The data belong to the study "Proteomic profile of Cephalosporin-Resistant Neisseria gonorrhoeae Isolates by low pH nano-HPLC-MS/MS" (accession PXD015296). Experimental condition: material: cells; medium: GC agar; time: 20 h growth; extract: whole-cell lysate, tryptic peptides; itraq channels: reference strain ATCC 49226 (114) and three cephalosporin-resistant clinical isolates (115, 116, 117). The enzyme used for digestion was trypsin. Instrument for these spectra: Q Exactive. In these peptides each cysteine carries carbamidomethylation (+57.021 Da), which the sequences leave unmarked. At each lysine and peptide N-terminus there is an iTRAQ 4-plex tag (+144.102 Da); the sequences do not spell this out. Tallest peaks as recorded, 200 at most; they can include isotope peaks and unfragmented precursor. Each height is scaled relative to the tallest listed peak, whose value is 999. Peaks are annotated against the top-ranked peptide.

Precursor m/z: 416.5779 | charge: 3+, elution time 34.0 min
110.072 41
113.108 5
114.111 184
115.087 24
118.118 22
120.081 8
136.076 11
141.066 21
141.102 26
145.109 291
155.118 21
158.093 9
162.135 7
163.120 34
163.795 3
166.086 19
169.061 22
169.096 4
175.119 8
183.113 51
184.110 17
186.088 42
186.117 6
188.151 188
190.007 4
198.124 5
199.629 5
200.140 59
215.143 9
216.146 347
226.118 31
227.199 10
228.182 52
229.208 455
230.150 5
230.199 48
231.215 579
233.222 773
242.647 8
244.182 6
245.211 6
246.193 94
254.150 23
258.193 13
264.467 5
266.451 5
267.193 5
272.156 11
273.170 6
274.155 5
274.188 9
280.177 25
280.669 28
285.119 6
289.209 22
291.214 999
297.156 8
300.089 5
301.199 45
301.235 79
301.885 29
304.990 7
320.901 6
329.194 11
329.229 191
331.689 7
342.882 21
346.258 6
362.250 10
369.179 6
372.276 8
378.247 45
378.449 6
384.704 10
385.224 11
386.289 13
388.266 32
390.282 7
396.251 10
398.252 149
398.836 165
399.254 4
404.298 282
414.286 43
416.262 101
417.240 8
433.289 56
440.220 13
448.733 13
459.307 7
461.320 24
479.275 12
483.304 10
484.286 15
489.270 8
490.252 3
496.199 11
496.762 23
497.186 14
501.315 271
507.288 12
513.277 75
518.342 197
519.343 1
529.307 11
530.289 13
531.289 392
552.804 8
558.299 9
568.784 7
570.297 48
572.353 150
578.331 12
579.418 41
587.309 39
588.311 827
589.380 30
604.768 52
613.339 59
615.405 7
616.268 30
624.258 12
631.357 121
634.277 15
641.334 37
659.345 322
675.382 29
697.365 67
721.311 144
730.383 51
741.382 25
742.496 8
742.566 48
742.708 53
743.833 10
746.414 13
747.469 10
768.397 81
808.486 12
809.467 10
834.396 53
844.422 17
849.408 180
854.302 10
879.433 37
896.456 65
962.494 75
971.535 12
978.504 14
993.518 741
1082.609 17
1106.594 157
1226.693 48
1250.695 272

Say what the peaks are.
y1+ = 291.214; y2+ = 404.298; y3+ = 518.342; y4+ = 589.380; b1+ = 216.146; b2+ = 329.229; b4+ = 531.289; b5+ = 588.311; b6+ = 659.345; b7+ = 730.383; b8+ = 844.422; y1-NH3+ = 274.188; y2-H2O+ = 386.289; y3-NH3+ = 501.315; y4-NH3+ = 572.353; b3-H2O+ = 398.252; b4-H2O+ = 513.277; b5-H2O+ = 570.297; b6-H2O+ = 641.334; a1+ = 188.151; a2+ = 301.235; a3+ = 388.266; AN-CO internal = 158.093; AN internal = 186.088; intact tag = 145.109; reporter ion = 114.111; b3-H2O+ isotope = 399.254; y3+ isotope = 519.343

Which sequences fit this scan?
1) AISDGAANIK, probability 99%

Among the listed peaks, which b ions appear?
b1, b2, b4, b5, b6, b7 and b8.